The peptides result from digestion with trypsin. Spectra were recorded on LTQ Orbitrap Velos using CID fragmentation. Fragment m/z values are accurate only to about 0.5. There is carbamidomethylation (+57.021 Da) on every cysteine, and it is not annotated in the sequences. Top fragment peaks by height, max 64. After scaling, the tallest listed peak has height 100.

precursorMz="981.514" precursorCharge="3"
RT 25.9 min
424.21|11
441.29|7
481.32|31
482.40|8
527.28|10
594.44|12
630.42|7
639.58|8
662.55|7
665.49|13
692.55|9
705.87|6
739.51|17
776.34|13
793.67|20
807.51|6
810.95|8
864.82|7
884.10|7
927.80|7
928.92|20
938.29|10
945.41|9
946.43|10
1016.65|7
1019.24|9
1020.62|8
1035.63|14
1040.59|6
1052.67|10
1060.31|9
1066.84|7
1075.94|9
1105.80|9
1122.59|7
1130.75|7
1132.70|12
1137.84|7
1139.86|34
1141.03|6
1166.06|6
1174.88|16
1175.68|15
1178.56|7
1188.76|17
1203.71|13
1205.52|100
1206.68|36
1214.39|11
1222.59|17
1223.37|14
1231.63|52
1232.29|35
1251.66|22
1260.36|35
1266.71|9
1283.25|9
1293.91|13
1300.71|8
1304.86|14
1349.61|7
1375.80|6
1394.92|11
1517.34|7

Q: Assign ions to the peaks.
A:
481.32: y5
594.44: y6 +L
665.49: y7 +A
793.67: y8 +Q
1035.63: y11 +GNA
1132.70: b11
1203.71: b12 +A
1075.94: b21++
1139.86: b22++ +Q
1231.63: b24++ +AL
1130.75: b22-H2O++
1166.06: b23-H2O++
1222.59: b24-H2O++
424.21: b4 or y4
1260.36: y25++ or b25++
1394.92: b28++ or y28-H2O++
482.40: y5 M+1

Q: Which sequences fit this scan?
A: K[Label:13C(6)15N(2)]SAEPLANTVLASETEEEGNAQALGPTAK[Label:13C(6)15N(2)] (prob. 99%)

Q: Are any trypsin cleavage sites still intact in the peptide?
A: No, none.